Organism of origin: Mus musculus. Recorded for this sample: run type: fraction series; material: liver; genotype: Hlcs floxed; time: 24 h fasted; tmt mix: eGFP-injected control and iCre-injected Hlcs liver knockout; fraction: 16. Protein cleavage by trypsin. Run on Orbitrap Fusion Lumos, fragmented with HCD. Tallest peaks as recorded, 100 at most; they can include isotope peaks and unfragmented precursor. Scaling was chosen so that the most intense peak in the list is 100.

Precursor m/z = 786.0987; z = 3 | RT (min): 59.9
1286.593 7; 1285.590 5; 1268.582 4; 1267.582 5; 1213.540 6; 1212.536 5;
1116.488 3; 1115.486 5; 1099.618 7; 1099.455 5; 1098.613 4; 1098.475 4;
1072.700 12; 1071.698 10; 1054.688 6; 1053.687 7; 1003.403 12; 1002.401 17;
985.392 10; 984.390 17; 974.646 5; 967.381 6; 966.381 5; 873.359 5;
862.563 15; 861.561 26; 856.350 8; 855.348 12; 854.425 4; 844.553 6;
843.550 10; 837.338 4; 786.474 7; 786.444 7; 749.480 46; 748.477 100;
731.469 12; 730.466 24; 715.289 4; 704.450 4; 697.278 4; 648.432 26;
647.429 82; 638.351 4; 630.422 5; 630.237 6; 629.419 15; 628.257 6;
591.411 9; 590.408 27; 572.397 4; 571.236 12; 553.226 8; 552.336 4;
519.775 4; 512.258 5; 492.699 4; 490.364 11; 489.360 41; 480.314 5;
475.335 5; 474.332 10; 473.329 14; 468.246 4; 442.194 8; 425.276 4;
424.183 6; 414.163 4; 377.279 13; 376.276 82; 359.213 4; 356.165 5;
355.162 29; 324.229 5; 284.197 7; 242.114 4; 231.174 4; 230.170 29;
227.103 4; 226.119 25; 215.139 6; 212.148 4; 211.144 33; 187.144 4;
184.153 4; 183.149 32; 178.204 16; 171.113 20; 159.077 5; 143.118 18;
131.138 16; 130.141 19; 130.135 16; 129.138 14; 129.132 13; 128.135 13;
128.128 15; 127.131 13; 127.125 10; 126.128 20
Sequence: AVLPQESEGSGTEPLITGTLK[TMT6plex]
ID confidence: 0.99
Modified residues: a TMT 6/10/11-plex tag on K21 | Precursor error: +0.3 ppm | Bonds covered: 12 of 20 | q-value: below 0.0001 | Source protein: Protein AMBP (Ambp, Q07456) | Residues: 205-225 | Measured neutral mass: 2355.274 Da | Order taken from the database: A1-V2, P4-E6, S7-E8, G9-E13
Peak labels:
mz,ion
126.13,tag reporter
127.13,tag reporter
127.13,tag reporter
128.13,tag reporter
128.14,tag reporter
129.13,tag reporter
129.14,tag reporter
130.14,tag reporter
130.14,tag reporter
131.14,tag reporter
143.12,a2
159.08,int GT
171.11,b2
183.15,int LP-CO
184.15,int LP-CO iso1
187.14,int IT-CO
211.14,int LP
212.15,int LP iso1
215.14,int IT
226.12,int PQ
227.10,int EP
230.17,whole tag
231.17,whole tag iso1
284.20,b3
324.23,int PLI
355.16,int PQE
356.17,int PQE iso1
376.28,y1
377.28,y1 iso1
425.28,int PLIT
442.19,int PQES
468.25,int LPQE
489.36,y2
490.36,y2 iso1
571.24,int PQESE
572.40,y3-H2O
590.41,y3
591.41,y3 iso1
628.26,int PQESEG
629.42,y4-H2O
630.42,y4-H2O iso1
638.35,b6
647.43,y4
648.43,y4 iso1
730.47,y5-H2O
731.47,y5-H2O iso1
748.48,y5
749.48,y5 iso1
843.55,y6-H2O
844.55,y6-H2O iso1
854.43,b8
861.56,y6
862.56,y6 iso1
974.65,y7
1053.69,y8-H2O
1054.69,y8-H2O iso1
1071.70,y8
1072.70,y8 iso1
1267.58,b13-H2O
1268.58,b13-H2O iso1
1285.59,b13
1286.59,b13 iso1